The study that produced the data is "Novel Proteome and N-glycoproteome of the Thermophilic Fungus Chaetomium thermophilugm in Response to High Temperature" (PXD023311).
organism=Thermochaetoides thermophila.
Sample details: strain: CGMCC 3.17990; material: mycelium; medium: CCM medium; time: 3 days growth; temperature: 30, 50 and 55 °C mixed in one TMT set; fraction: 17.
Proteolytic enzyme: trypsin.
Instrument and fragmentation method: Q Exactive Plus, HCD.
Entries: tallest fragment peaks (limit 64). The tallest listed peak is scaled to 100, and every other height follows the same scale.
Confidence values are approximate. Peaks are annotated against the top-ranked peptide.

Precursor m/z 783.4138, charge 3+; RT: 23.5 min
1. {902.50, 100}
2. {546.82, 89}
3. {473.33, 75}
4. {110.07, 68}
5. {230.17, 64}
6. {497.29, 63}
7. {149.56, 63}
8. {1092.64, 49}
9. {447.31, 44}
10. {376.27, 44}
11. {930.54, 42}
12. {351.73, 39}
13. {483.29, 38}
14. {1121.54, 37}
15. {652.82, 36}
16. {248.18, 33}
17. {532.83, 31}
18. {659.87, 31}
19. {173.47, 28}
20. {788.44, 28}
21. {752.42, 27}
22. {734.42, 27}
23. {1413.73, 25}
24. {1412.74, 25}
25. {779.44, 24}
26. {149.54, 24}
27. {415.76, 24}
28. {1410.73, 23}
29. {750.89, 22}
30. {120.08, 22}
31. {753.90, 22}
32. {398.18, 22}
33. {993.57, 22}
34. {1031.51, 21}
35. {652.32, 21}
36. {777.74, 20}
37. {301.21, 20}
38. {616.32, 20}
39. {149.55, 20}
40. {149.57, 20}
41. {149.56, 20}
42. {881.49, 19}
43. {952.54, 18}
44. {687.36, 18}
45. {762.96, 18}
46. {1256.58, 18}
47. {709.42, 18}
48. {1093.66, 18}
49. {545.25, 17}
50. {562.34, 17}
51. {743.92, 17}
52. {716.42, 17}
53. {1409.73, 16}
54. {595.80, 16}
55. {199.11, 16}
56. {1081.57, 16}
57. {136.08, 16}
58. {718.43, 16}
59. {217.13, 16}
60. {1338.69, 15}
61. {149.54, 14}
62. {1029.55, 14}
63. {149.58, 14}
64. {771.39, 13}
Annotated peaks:
  398.18 y3
  545.25 y4
  1256.58 y11
  351.73 b2++
  415.76 b3++
  993.57 b4
  497.29 b4++
  1092.64 b5
  546.82 b5++
  659.87 b7++
  788.44 b10++
  902.50 b12++
  743.92 b9-H2O++
  779.44 b10-H2O++
  777.74 p-NH3+++
  110.07 immonium H
  120.08 immonium F
  136.08 immonium Y
  230.17 intact tag
Sequence: (+229.16)-K(+229.16)DQYVPEVSALDFHQN (confidence 99%)
Modifications: a TMT 6/10/11-plex tag on the N-terminus and a TMT 6/10/11-plex tag on K1; Molecular formula: C100[13C]8H164N24[15N]2O32; Theoretical neutral mass: 2347.2214 Da; Precursor mass error: -0.8 ppm; Intensity explained: 40%; Bond coverage: 8 of 15; Cleavage: one end was not made by the enzyme